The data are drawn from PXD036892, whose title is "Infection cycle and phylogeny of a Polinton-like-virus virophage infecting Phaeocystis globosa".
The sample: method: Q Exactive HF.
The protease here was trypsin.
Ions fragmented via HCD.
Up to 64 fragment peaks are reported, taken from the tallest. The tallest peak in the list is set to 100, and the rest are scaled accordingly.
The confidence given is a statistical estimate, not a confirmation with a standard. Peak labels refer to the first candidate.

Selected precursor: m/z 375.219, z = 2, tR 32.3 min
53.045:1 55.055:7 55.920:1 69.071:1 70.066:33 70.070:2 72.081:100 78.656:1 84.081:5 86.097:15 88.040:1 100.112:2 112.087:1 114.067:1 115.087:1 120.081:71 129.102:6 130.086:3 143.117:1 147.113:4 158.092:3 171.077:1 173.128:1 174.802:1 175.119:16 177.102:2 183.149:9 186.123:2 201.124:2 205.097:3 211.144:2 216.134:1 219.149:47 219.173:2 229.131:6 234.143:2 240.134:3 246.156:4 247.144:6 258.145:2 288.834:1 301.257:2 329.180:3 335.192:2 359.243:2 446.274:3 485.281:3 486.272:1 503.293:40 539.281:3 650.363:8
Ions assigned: immonium V = 72.081; immonium L/I = 86.097; immonium R-NH3 = 112.087; immonium F = 120.081; y1-NH3 = 158.092; internal SI-CO = 173.128; y1 = 175.119; internal FG-CO = 177.102; internal SI = 201.124; internal FG = 205.097; a2 = 219.149; b2-H2O = 229.131; internal GSI-H2O = 240.134; y2 = 246.156; b2 = 247.144; internal GSI = 258.145; internal GSIA = 329.180; y3 = 359.243; y4 = 446.274; y5-H2O = 485.281; b5-H2O = 486.272; y5 = 503.293; y6 = 650.363
Top hit: VFGSIAR (99%)
Chemical formula: C34H56N10O9 | Calculated mass: 748.4232 Da | Bonds covered: 6 of 6 | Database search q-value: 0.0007 | Neutral mass: 748.423 Da